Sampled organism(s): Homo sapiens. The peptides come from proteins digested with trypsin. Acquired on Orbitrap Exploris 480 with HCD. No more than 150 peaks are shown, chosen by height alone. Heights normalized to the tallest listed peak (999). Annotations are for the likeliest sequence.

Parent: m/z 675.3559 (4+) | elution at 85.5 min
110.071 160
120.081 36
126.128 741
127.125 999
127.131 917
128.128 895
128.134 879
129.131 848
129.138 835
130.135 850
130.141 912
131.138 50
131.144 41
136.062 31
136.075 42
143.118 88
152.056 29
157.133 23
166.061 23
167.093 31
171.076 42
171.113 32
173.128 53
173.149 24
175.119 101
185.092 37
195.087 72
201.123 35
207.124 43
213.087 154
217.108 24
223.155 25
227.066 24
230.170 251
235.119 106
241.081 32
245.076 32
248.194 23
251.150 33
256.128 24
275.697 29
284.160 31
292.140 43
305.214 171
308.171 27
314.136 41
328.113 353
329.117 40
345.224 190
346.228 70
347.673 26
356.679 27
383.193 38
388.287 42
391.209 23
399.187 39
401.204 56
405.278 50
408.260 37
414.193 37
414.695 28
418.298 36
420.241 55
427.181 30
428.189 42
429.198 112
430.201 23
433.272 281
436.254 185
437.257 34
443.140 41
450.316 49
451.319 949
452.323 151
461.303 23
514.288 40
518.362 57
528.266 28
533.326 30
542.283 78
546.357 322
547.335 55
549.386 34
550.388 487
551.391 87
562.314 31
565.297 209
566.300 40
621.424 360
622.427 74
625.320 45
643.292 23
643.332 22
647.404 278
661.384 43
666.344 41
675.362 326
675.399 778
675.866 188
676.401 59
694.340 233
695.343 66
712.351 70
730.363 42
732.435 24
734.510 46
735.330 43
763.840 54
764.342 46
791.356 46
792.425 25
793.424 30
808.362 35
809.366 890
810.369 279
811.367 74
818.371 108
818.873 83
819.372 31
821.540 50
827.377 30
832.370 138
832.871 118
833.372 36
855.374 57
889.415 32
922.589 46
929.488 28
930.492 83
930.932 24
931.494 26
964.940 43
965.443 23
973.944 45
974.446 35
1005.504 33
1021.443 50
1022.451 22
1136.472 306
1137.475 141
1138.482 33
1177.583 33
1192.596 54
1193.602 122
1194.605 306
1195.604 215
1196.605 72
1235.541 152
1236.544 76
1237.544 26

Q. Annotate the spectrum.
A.
ion	m/z
y1	451.32
y2	550.39
y2^2	275.70
y3	621.42
y4	734.51
y5	821.54
y6	922.59
y11^2	732.44
b1	436.25
b2	565.30
b3	694.34
b4	809.37
b6	1021.44
b7	1136.47
b8	1235.54
b10^2	735.33
b11^2	763.84
b12^2	832.37
b4-H2O	791.36
b15-H2O^2	973.94
a1	408.26
a3	666.34
internal AV-CO	143.12
internal HG-CO	167.09
internal AV	171.11
internal SL-CO	173.13
internal DP-CO	185.09
internal HG	195.09
internal SL	201.12
internal PH-CO	207.12
internal DP	213.09
internal HI-CO	223.16
internal ED-H2O	227.07
internal PH	235.12
internal ED	245.08
internal HI	251.15
internal PHG	292.14
internal GHI	308.17
internal DPD	328.11
internal VPHG	391.21
internal PDDV	427.18
internal PHGH	429.20
internal DPDD	443.14
internal PHGHI	542.28
internal PHGHIT	643.33
Imm-H	110.07
whole tag	305.21
reporter ion	126.13
reporter ion	127.13
reporter ion	127.13
reporter ion	128.13
reporter ion	128.13
reporter ion	129.13
reporter ion	129.14
reporter ion	130.14
reporter ion	130.14
reporter ion	131.14
reporter ion	131.14
internal DPD 13C	329.12
internal PHGH 13C	430.20
b1 13C	437.26
y1 13C	452.32
y2 13C	551.39
b2 13C	566.30
y3 13C	622.43
b3 13C	695.34
b11^2 13C	764.34
b4 13C	810.37
b4 13C2	811.37
b12^2 13C	832.87
b12^2 13C2	833.37
b15-H2O^2 13C	974.45
b6 13C	1022.45
b7 13C	1137.48
b7 13C2	1138.48
b8 13C	1236.54
b8 13C2	1237.54

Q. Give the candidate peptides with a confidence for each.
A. (tmtpro)-MEEDPDDVPHGHITSLAVK(tmtpro)
How sure: very high

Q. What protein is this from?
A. N-alpha-acetyltransferase 10 (NAA10, P41227), residues 60 to 78.